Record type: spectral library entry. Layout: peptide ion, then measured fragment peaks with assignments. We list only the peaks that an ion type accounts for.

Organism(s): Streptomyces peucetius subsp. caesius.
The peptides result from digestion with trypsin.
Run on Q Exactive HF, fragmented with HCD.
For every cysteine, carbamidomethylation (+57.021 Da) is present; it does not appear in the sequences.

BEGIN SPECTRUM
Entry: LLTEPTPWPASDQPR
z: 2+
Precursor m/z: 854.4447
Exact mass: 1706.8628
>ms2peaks
159.092;4 imm(W),171.113;12 int(PT-CO),175.119;16 y1
181.096;9 int(PT-H2O),197.129;6 int(LT-H2O),199.107;13 int(PT)
199.181;43 a2,203.102;7 int(TE-CO),209.090;5 int(EP-H2O)
213.087;9 int(TE-H2O),215.139;7 int(LT),226.119;4 int(QP)
227.103;5 int(EP),227.175;40 b2,231.098;12 int(TE)
256.145;17 int(PW-CO),272.172;8 y2,284.140;27 int(PW)
310.141;5 int(TEP-H2O),310.213;26 b3-H2O,326.171;9 int(LTE-H2O)
328.152;4 int(TEP),328.224;19 b3,344.180;7 int(LTE)
400.231;28 y3,439.257;13 b4-H2O,457.265;5 b4
527.265;12 y9++,602.289;6 y5,626.311;5 y11++
673.324;4 y6,770.380;85 y7,956.468;11 y8
1036.493;4 y9-NH3,1053.511;72 y9,1154.563;12 y10
1233.606;9 y11-H2O,1234.591;7 y11-NH3,1251.612;100 y11
1380.652;7 y12
END SPECTRUM
Reliability: near certain, 99%